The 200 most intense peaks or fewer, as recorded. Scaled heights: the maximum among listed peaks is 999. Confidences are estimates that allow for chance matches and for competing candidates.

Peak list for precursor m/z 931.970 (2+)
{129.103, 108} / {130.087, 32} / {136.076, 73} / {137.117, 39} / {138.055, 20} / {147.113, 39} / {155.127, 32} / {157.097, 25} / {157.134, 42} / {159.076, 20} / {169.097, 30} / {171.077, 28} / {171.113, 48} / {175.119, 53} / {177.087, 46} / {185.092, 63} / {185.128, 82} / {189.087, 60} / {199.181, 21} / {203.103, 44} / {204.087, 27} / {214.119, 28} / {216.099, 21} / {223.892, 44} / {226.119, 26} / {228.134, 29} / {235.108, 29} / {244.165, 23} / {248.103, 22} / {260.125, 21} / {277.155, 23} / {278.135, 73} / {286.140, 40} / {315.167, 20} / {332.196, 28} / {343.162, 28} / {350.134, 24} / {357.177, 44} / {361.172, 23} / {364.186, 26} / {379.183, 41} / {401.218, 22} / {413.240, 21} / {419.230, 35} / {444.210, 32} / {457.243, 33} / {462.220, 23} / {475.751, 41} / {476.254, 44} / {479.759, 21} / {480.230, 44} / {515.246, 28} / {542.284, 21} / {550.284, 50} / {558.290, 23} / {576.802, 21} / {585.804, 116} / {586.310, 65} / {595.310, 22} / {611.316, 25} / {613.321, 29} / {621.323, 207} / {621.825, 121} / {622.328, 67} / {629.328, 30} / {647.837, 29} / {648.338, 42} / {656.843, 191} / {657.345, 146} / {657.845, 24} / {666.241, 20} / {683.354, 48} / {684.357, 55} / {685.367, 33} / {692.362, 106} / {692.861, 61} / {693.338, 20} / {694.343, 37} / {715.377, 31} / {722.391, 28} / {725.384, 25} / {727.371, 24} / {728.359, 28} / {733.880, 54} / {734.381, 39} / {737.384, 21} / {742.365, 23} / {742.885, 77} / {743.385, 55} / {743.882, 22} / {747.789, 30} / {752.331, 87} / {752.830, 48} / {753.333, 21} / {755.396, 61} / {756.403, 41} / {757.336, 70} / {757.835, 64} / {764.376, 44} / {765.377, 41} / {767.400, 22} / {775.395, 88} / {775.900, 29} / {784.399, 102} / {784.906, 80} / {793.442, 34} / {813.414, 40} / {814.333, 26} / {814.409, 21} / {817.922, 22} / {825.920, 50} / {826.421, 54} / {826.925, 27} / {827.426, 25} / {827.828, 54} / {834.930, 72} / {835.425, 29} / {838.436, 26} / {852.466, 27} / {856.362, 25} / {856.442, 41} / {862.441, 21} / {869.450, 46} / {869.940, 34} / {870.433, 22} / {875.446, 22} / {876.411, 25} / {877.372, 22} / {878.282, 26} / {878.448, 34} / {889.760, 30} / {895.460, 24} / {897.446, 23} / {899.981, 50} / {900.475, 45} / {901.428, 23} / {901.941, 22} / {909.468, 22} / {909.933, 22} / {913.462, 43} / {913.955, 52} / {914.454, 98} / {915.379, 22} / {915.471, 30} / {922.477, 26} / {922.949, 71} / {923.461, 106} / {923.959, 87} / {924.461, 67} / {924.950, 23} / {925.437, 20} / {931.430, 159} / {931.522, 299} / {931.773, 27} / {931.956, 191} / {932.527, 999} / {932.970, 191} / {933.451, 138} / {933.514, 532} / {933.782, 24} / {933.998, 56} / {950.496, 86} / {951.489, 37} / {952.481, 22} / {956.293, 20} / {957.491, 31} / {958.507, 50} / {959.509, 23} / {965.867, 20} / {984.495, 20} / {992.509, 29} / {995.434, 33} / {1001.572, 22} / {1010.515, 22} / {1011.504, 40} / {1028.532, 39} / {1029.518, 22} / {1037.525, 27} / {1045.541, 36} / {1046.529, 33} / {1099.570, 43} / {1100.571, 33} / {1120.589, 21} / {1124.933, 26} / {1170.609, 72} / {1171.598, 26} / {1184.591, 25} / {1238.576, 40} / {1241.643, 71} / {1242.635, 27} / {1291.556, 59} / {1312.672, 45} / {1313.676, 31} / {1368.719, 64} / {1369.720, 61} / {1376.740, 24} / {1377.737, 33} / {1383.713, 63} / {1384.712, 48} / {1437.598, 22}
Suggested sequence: none found
Neutral mass: 1861.925 Da

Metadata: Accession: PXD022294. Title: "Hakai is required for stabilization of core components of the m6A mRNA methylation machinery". Organism(s): Drosophila melanogaster. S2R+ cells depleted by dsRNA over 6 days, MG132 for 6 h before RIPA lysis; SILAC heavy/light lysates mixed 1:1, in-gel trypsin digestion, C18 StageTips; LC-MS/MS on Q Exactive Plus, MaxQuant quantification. Experimental condition: strain: S2R+; material: cells; silac mix: Hakai knockdown (heavy) vs lacZ control knockdown (light), forward. Digestion enzyme: trypsin. The peptide ions were fragmented by HCD; the mass spectrometer was Q Exactive Plus.